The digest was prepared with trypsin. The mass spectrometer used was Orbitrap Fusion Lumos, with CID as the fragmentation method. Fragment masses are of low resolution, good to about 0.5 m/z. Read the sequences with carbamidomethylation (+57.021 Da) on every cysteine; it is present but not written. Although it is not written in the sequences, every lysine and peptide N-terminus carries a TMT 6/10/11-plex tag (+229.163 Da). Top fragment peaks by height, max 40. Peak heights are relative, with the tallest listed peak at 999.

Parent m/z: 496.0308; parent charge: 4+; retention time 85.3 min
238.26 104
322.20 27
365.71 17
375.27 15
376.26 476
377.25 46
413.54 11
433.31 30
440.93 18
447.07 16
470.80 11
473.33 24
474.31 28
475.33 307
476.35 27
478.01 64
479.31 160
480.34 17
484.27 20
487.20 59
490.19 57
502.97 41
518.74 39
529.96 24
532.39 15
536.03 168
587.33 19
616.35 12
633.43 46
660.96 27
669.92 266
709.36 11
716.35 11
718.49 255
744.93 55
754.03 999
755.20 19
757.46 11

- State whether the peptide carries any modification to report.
  No modifications to list.

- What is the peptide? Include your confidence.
  EDLETGVHLDPAVK (very strong, 99%)

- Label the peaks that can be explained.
  b12++ 754.03; y1 376.26; y2 475.33; b10++ 669.92; b11++ 718.49; y2++ 238.26; b7++ 487.20; b12-H2O++ 744.93; y10++ 633.43; y1 13C 377.25; b2 474.31; b10-H2O++ 660.96; y4++ 322.20; y2 13C 476.35